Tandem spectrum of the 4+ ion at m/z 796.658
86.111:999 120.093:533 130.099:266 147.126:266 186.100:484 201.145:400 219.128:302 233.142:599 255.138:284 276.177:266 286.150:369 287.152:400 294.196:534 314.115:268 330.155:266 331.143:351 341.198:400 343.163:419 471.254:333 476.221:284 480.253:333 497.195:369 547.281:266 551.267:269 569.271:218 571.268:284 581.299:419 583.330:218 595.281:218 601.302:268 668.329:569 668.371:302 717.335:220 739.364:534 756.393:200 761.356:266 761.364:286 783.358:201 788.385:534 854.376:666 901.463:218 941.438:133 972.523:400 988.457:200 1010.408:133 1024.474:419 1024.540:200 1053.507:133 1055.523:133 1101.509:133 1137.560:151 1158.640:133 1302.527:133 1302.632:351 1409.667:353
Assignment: AIGPYSQAIATNDLVFVSGQLGIDATTGEFK
Confidence: tentative
Other candidates: none
Annotated peaks: 480.25 (y(4)); 571.27 (b(6)-H2O); 581.30 (y(5)); 717.34 (b(7)); 788.39 (b(8)); 901.46 (b(9)); 972.52 (b(10)); 1055.52 (b(11)-H2O); 1302.63 (b(13))

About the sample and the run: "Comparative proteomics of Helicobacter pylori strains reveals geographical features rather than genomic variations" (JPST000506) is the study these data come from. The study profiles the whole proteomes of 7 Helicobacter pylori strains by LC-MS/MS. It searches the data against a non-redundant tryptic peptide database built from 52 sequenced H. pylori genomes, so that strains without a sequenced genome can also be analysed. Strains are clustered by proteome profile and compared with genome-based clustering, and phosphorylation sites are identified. Sample details: organism: Helicobacter pylori. Peptides were produced with trypsin as the protease.